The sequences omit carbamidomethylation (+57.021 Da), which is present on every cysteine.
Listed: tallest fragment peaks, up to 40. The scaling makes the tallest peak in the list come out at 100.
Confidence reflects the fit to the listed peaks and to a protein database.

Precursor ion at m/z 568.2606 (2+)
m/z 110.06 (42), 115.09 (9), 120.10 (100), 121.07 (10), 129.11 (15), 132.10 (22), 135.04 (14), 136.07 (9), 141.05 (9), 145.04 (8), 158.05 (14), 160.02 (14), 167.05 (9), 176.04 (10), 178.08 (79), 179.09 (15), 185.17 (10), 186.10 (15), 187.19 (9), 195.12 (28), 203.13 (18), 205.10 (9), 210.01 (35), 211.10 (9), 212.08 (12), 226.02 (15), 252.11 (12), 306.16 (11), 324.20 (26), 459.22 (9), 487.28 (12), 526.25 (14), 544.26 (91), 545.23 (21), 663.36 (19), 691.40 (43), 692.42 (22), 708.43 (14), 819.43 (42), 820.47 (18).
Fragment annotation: 120.10 (imm F), 132.10 (y1), 136.07 (imm Y), 167.05 (a2), 185.17 (y2-H2O), 195.12 (b2), 203.13 (y2), 306.16 (b3-H2O), 324.20 (b3), 459.22 (a4), 487.28 (b4), 526.25 (b5-H2O), 544.26 (b5), 545.23 (b5 M+1), 663.36 (a6), 691.40 (b6), 692.42 (b6 M+1), 819.43 (b7), 820.47 (b7 M+1)
Suggested sequence: HGEYGFQNAL, high
PTMs: none
Formula: C51H70N14O16
Error: -2.4 ppm
Cleavages seen: 8 of 9
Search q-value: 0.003
Cleavage: one end was not made by the enzyme

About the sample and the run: The proteins were cleaved with trypsin. The fragmentation method was HCD. Low-resolution MS/MS; allow 0.5 m/z on fragment masses.